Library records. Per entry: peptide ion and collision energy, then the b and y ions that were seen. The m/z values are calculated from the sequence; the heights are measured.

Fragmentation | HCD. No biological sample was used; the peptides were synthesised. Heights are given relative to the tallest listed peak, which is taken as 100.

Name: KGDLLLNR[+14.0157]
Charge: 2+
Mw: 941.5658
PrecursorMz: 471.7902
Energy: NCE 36
- 186.124 (7) b(2)
- 189.135 (31) y(1)
- 301.151 (17) b(3)
- 303.178 (13) y(2)
- 414.235 (6) b(4)
- 416.262 (38) y(3)
- 527.319 (3) b(5)
- 529.346 (45) y(4)
- 640.403 (1) b(6)
- 642.430 (53) y(5)
- 757.457 (28) y(6)
- 814.478 (100) y(7)

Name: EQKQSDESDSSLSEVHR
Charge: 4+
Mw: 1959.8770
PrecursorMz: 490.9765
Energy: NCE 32
- 156.593 (2) y(2)^2
- 175.119 (21) y(1)
- 206.127 (4) y(3)^2
- 258.108 (2) b(2)
- 270.648 (2) y(4)^2
- 312.178 (25) y(2)
- 314.164 (16) y(5)^2
- 370.706 (14) y(6)^2
- 411.246 (27) y(3)
- 414.222 (15) y(7)^2
- 457.738 (25) y(8)^2
- 514.262 (3) b(4)
- 515.252 (17) y(9)^2
- 540.289 (30) y(4)
- 558.768 (21) y(10)^2
- 568.599 (2) y(15)^3
- 623.289 (7) y(11)^2
- 627.321 (100) y(5)
- 680.802 (1) y(12)^2
- 716.321 (3) b(6)
- 740.405 (23) y(6)
- 827.437 (15) y(7)
- 914.469 (9) y(8)

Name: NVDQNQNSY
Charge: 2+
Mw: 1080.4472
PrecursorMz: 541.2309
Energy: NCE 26
- 182.081 (100) y(1)
- 214.119 (80) b(2)
- 269.113 (67) y(2)
- 329.146 (11) b(3)
- 383.156 (15) y(3)
- 457.204 (16) b(4)
- 511.215 (4) y(4)
- 571.247 (17) b(5)
- 625.258 (9) y(5)
- 699.306 (38) b(6)
- 813.349 (24) b(7)
- 900.381 (33) b(8)